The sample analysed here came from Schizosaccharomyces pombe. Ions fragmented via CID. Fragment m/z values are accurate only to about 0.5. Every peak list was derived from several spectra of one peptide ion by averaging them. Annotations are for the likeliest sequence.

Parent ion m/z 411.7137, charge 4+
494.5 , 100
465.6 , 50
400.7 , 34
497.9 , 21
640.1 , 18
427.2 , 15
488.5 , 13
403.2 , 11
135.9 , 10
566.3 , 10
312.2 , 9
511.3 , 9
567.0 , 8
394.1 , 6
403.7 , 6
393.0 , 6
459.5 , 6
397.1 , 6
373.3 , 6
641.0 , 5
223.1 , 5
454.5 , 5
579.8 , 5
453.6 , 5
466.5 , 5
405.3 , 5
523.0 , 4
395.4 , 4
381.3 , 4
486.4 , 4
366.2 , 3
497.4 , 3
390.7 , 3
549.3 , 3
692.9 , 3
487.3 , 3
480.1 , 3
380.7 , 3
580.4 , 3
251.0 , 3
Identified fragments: imm Y at 135.9, a2 at 223.1, b2 at 251.0, y5++ at 312.2, b3 at 366.2, y3 at 373.3, y6++ at 380.7, y10+++ at 427.2, y7++ at 454.5, y11+++ at 465.6, y4 at 486.4, y12-H2O+++ at 488.5, y12+++ at 494.5, b8++ at 511.3, y8++ at 523.0, y9++ at 566.3, b9++ at 579.8, y10++ at 640.1, b11++ at 692.9
Matches:
  YSDFSHFHHLLLK (99%)
Bonds covered: 11 of 12
Organism: Schizosaccharomyces pombe
Residues the ladder does not order: L12-K13